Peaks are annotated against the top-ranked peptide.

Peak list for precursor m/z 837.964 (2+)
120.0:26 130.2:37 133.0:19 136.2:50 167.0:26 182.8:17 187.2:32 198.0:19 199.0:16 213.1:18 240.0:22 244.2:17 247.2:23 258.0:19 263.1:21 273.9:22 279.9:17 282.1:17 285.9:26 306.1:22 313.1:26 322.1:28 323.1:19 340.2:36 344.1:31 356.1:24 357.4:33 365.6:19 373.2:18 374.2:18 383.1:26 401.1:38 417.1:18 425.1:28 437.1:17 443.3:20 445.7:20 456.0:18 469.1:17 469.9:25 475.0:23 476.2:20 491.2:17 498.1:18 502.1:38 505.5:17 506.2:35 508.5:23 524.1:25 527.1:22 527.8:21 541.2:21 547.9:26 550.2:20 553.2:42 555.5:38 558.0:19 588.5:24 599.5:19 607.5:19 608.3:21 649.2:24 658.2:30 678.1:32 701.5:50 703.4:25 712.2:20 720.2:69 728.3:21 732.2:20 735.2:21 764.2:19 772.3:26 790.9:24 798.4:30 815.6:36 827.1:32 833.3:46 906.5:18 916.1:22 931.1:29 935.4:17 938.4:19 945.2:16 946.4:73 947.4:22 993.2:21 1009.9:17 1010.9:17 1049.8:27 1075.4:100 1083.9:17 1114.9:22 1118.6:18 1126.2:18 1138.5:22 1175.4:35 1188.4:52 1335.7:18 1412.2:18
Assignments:
m/z 120.0: imm(F)
m/z 322.1: y2
m/z 340.2: b3
m/z 417.1: y3-H2O or y7++
m/z 469.1: b4-H2O
m/z 506.2: y4
m/z 712.2: b6-NH3
m/z 720.2: y6
m/z 833.3: y7
m/z 938.4: b8-NH3
m/z 946.4: y8
m/z 947.4: y8 isotope
m/z 1075.4: y9
m/z 1188.4: y10
m/z 1335.7: y11
Candidate sequences:
1) NPQFLELLVDALFR (0.99)
Modifications: none; Monoisotopic mass: 1673.9141 Da; Share of listed intensity explained: 22%; Bond coverage: 8 of 13; Protein match: Negative elongation factor D (TH1, Q24134); Species: Drosophila melanogaster; Measured neutral mass: 1673.913 Da; Order taken from the database: N1-Q3, V9-D10, A11-L12, F13-R14

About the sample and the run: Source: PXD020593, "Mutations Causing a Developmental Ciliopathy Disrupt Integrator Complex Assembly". Species in the dataset: Drosophila melanogaster and Homo sapiens. Proteins were cut into peptides with trypsin. What were the spectra measured on? Orbitrap Fusion. The fragment scans are low resolution (about ±0.5 m/z).